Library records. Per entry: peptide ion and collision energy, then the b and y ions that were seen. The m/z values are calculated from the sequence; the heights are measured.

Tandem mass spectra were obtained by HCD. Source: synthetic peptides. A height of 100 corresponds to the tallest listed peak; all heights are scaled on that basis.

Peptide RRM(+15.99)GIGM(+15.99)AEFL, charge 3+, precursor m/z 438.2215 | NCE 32
• 132.102(33) "y1"
• 157.108(1) "b2++"
• 279.170(19) "y2"
• 313.210(1) "b2"
• 344.190(13) "b6++"
• 417.707(21) "b7++"
• 453.226(30) "b8++"
• 517.747(100) "b9++"
• 591.281(13) "b10++"

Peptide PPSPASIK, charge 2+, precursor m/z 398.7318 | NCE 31
• 147.113(23) "y1"
• 195.113(6) "b2"
• 258.163(5) "y5++"
• 260.197(4) "y2"
• 282.145(9) "b3"
• 301.679(1) "y6++"
• 347.229(8) "y3"
• 350.205(45) "y7++"
• 418.266(3) "y4"
• 450.235(6) "b5"
• 515.319(54) "y5"
• 537.267(25) "b6"
• 602.351(30) "y6"
• 650.351(6) "b7"
• 699.404(100) "y7"

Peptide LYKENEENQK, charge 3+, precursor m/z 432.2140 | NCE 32
• 147.113(90) "y1"
• 195.111(10) "y3++"
• 389.214(19) "y3"
• 509.744(72) "y8++"
• 518.257(18) "y4"
• 591.275(37) "y9++"
• 761.342(20) "y6"
• 890.385(100) "y7"

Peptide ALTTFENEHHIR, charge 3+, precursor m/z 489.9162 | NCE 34
• 175.119(100) "y1"
• 185.128(43) "b2"
• 281.664(8) "y4++"
• 288.203(82) "y2"
• 403.207(20) "y6++"
• 425.262(46) "y3"
• 467.728(33) "y7++"
• 541.262(94) "y8++"
• 562.321(31) "y4"
• 591.786(49) "y9++"
• 642.310(72) "y10++"
• 691.363(11) "y5"
• 805.406(33) "y6"
• 934.449(29) "y7"
• 1081.517(22) "y8"

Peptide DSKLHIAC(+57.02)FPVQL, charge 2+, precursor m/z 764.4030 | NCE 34
• 132.102(34) "y1"
• 203.066(7) "b2"
• 260.160(79) "y2"
• 383.216(5) "b7++"
• 444.245(21) "b4"
• 456.282(53) "y4"
• 463.232(27) "b8++"
• 536.766(37) "b9++"
• 581.304(45) "b5"
• 585.292(29) "b10++"
• 603.350(11) "y5"
• 634.826(13) "b11++"
• 694.388(50) "b6"
• 765.425(35) "b7"
• 925.456(29) "b8"
• 1072.524(100) "b9"
• 1268.646(34) "b11"

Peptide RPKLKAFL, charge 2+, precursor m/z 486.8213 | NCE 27
• 132.102(10) "y1"
• 254.161(3) "b2"
• 279.170(25) "y2"
• 312.221(10) "b5++"
• 347.740(16) "b6++"
• 382.256(3) "b3"
• 421.274(100) "b7++"
• 495.340(5) "b4"
• 623.435(25) "b5"
• 694.472(33) "b6"
• 816.534(6) "y7"

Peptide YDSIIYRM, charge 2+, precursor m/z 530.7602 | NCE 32
• 150.058(3) "y1"
• 279.098(43) "b2"
• 291.657(1) "y4++"
• 306.159(6) "y2"
• 366.130(18) "b3"
• 469.223(36) "y3"
• 479.214(2) "b4"
• 582.307(92) "y4"
• 592.298(1) "b5"
• 695.391(24) "y5"
• 782.423(100) "y6"
• 897.450(49) "y7"

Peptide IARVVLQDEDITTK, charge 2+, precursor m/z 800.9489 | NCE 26
• 147.113(25) "y1"
• 248.160(45) "y2"
• 341.230(6) "b3"
• 349.208(55) "y3"
• 462.292(68) "y4"
• 539.366(13) "b5"
• 570.306(21) "b10++"
• 577.319(15) "y5"
• 626.848(6) "b11++"
• 652.450(6) "b6"
• 677.372(19) "b12++"
• 706.362(41) "y6"
• 708.888(4) "y12++"
• 780.509(13) "b7"
• 821.389(16) "y7"
• 895.536(48) "b8"
• 1024.579(22) "b9"
• 1062.531(17) "y9"
• 1139.605(100) "b10"
• 1252.690(43) "b11"
• 1353.737(30) "b12"
• 1454.785(13) "b13"

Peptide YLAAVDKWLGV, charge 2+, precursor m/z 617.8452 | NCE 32
• 118.086(10) "y1"
• 175.108(26) "y2"
• 277.155(100) "b2"
• 288.192(6) "y3"
• 348.192(37) "b3"
• 419.229(13) "b4"
• 474.271(8) "y4"
• 518.297(7) "b5"
• 602.366(13) "y5"
• 717.393(32) "y6"
• 816.461(20) "y7"
• 887.499(19) "y8"
• 947.499(12) "b8"
• 958.536(36) "y9"
• 1060.583(7) "b9"
• 1117.604(4) "b10"

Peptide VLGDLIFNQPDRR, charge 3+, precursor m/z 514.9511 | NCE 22
• 166.114(1) "y2++"
• 175.119(1) "y1"
• 213.160(12) "b2"
• 270.181(1) "b3"
• 331.220(1) "y2"
• 336.183(1) "y5++"
• 385.208(1) "b4"
• 393.204(1) "y6++"
• 466.738(2) "y7++"
• 498.292(1) "b5"
• 523.281(3) "y8++"
• 543.300(1) "y4"
• 579.823(4) "y9++"
• 611.376(1) "b6"
• 637.336(3) "y10++"
• 665.847(100) "y11++"
• 722.389(19) "y12++"
• 1212.626(1) "b11"

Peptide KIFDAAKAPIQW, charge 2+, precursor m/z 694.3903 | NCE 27
• 205.097(18) "y1"
• 242.186(31) "b2"
• 333.156(44) "y2"
• 389.255(15) "b3"
• 423.248(1) "b8++"
• 442.753(1) "y8++"
• 446.240(3) "y3"
• 471.774(6) "b9++"
• 504.282(32) "b4"
• 528.316(12) "b10++"
• 543.293(55) "y4"
• 575.319(16) "b5"
• 592.345(100) "b11++"
• 614.330(33) "y5"
• 646.356(27) "b6"
• 742.425(20) "y6"
• 774.451(26) "b7"
• 813.462(27) "y7"
• 845.488(52) "b8"
• 884.499(36) "y8"
• 999.526(33) "y9"
• 1055.625(64) "b10"
• 1146.594(100) "y10"
• 1183.683(12) "b11"
• 1259.678(24) "y11"

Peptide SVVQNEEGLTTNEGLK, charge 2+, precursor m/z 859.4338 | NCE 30
• 147.113(12) "y1"
• 187.108(62) "b2"
• 260.197(2) "y2"
• 286.176(26) "b3"
• 317.218(21) "y3"
• 414.235(7) "b4"
• 446.261(9) "y4"
• 528.278(8) "b5"
• 560.304(18) "y5"
• 652.820(2) "y12++"
• 657.320(11) "b6"
• 661.352(31) "y6"
• 716.849(14) "y13++"
• 762.399(78) "y7"
• 766.384(14) "y14++"
• 786.363(2) "b7"
• 875.483(20) "y8"
• 932.505(100) "y9"
• 1061.547(82) "y10"
• 1190.590(43) "y11"
• 1304.633(83) "y12"
• 1432.691(21) "y13"
• 1531.760(7) "y14"

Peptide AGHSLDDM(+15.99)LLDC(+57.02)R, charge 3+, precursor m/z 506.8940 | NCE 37
• 129.066(1) "b2"
• 175.119(9) "y1"
• 266.125(12) "b3"
• 291.138(1) "b6++"
• 335.150(100) "y2"
• 348.651(4) "b7++"
• 353.157(7) "b4"
• 422.169(4) "b8++"
• 450.177(41) "y3"
• 466.241(5) "b5"
• 563.261(55) "y4"
• 581.268(9) "b6"
• 676.345(20) "y5"
• 696.295(30) "b7"
• 843.330(14) "b8"
• 938.407(1) "y7"
• 956.414(2) "b9"

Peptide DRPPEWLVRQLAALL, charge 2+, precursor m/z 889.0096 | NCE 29
• 132.102(1) "y1"
• 245.186(5) "y2"
• 272.135(26) "b2"
• 497.261(1) "b8++"
• 575.312(5) "b9++"
• 595.283(8) "b5"
• 639.341(2) "b10++"
• 731.402(2) "b12++"
• 753.446(20) "y13++"
• 766.920(7) "b13++"
• 784.504(2) "y7"
• 823.462(11) "b14++"
• 831.496(100) "y14++"
• 883.572(2) "y8"
• 894.447(3) "b7"
• 993.515(2) "b8"
• 996.656(1) "y9"
• 1182.736(8) "y10"
• 1408.831(4) "y12"
• 1505.884(33) "y13"